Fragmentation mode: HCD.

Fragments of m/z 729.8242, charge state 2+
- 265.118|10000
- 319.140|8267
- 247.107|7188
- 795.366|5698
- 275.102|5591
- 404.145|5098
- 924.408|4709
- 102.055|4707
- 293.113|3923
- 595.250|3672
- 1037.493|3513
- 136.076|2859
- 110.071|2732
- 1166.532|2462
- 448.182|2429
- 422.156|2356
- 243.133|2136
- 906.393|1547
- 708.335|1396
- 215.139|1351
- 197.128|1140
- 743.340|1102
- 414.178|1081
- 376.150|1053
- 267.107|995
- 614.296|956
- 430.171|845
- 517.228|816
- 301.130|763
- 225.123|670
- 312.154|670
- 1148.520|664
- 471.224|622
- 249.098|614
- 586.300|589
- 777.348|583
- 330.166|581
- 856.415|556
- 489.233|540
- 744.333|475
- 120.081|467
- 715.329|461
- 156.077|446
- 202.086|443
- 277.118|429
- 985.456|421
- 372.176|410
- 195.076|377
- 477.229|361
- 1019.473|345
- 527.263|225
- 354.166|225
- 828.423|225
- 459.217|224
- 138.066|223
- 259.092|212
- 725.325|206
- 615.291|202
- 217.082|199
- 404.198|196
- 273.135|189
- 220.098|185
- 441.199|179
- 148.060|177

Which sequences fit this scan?
EYELESLFEHY
Certainty: near certain

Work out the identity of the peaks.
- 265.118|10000 a2
- 319.140|8267 y2
- 247.107|7188 none
- 795.366|5698 y6
- 275.102|5591 b2-H2O
- 404.145|5098 b3-H2O
- 924.408|4709 y7
- 102.055|4707 a1
- 293.113|3923 b2
- 595.250|3672 y4
- 1037.493|3513 y8
- 136.076|2859 imm. Y
- 110.071|2732 imm. H
- 1166.532|2462 y9
- 448.182|2429 y3
- 422.156|2356 b3
- 243.133|2136 int(EL)
- 906.393|1547 y7-H2O
- 708.335|1396 y5
- 215.139|1351 int(EL-CO)
- 197.128|1140 none
- 743.340|1102 none
- 414.178|1081 int(FEH)
- 376.150|1053 none
- 267.107|995 int(EH)
- 614.296|956 none
- 430.171|845 y3-H2O
- 517.228|816 b4-H2O
- 301.130|763 y2-H2O
- 225.123|670 int(EL-H2O)
- 312.154|670 int(LES-H2O)
- 1148.520|664 y9-H2O
- 471.224|622 none
- 249.098|614 int(EH-H2O)
- 586.300|589 none
- 777.348|583 y6-H2O
- 330.166|581 int(LES)
- 856.415|556 none
- 489.233|540 none
- 744.333|475 none
- 120.081|467 imm. F
- 715.329|461 none
- 156.077|446 none
- 202.086|443 none
- 277.118|429 int(FE)
- 985.456|421 none
- 372.176|410 int(ELE)
- 195.076|377 none
- 477.229|361 none
- 1019.473|345 y8-H2O
- 527.263|225 int(LFEH)
- 354.166|225 int(ELE-H2O)
- 828.423|225 none
- 459.217|224 none
- 138.066|223 none
- 259.092|212 none
- 725.325|206 none
- 615.291|202 none
- 217.082|199 int(ES)
- 404.198|196 none
- 273.135|189 none
- 220.098|185 none
- 441.199|179 none
- 148.060|177 none

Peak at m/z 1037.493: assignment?
m/z 1037.493 is identified as y8, representing the last 8 residues (LESLFEHY), charge 1+.